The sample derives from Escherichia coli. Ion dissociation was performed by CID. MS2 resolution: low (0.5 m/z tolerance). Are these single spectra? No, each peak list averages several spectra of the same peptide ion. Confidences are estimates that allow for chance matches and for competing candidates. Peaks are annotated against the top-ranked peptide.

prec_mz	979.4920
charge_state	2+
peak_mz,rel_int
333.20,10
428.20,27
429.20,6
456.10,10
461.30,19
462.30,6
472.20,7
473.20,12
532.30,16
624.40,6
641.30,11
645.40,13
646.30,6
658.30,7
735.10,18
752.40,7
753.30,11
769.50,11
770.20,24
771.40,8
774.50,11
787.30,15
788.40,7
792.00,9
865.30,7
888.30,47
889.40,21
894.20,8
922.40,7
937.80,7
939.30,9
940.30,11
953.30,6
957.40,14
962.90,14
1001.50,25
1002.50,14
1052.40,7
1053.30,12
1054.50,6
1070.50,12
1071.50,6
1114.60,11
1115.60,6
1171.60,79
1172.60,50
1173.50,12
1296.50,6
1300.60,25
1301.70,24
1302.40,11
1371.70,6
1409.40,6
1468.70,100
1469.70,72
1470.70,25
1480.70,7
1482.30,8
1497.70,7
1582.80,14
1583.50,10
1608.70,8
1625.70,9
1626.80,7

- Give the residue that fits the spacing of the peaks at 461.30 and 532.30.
  The gap amounts to 71.00; the matching residue is alanine (A) at residue mass 71.04.

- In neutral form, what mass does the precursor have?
  A neutral mass of 1956.969 Da follows from (m/z − 1.00728) × 2.

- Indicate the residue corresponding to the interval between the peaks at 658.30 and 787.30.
  Delta = 129.00; match: glutamate (E) (residue mass 129.04).

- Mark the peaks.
  y2+: 333.20
y4+: 461.30
y5+: 532.30
y6+: 645.40
y7+: 774.50
y8+: 888.30
y9+: 1001.50
y10+: 1114.60
y11+: 1171.60
y12+: 1300.60
y13+: 1371.70
y14+: 1468.70
y14++: 735.10
y15+: 1582.80
y15++: 792.00
y16++: 865.30
y17++: 894.20
b7+: 658.30
b8+: 787.30
b10+: 957.40
b11+: 1070.50
b15+: 1497.70
b17+: 1625.70
b5-H2O+: 472.20
b5-NH3+: 473.20
b7-NH3+: 641.30
b8-NH3+: 770.20
b10-H2O+: 939.30
b10-NH3+: 940.30
b11-H2O+: 1052.40
b13-NH3+: 1296.50
b15-NH3+: 1480.70
b17-NH3+: 1608.70
y6+ isotope: 646.30
b8+ isotope: 788.40
y8+ isotope: 889.40
y9+ isotope: 1002.50
b11+ isotope: 1071.50
y10+ isotope: 1115.60
y11+ isotope: 1172.60
y12+ isotope: 1301.70
y14+ isotope: 1469.70
b17+ isotope: 1626.80

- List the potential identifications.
  GNGFNPAEGLINELAGAWK
Assignment confidence: firm

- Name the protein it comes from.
  Bifunctional glutathionylspermidine synthetase/amidase (gss, P0AES0), residues 356 to 374.